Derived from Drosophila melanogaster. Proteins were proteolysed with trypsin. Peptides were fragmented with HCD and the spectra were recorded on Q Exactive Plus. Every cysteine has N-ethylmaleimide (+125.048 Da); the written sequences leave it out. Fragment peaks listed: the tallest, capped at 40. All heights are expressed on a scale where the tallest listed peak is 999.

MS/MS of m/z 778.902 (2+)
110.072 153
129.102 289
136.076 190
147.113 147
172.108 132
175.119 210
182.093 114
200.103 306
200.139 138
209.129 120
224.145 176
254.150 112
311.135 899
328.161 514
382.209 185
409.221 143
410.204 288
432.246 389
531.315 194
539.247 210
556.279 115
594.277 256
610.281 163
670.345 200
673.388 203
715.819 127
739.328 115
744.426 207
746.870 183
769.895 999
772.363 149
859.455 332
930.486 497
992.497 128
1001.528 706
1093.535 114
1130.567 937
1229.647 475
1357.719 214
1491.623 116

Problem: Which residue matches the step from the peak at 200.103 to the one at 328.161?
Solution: With a residue mass of 128.059, glutamine (Q) matches the gap of 128.058.

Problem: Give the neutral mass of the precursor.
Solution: Applying (m/z − 1.00728) × 2 yields 1555.789 Da.

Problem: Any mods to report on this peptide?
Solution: The answer is no.

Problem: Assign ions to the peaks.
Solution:
147.113 y1
432.246 y4
531.315 y5
673.388 y7
744.426 y8
859.455 y9
930.486 y10
1001.528 y11
1130.567 y12
1229.647 y13
200.103 b2
328.161 b3
556.279 b5
129.102 y1-18
670.345 y14-18^2
182.093 b2-18
311.135 b3-17
409.221 b4-18
410.204 b4-17
539.247 b5-17
610.281 b6-17
172.108 a2
769.895 parent-18^2

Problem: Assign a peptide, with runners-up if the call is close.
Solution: QAQVEAADAAAVGVEK (99%)

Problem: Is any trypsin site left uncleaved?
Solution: No site was missed.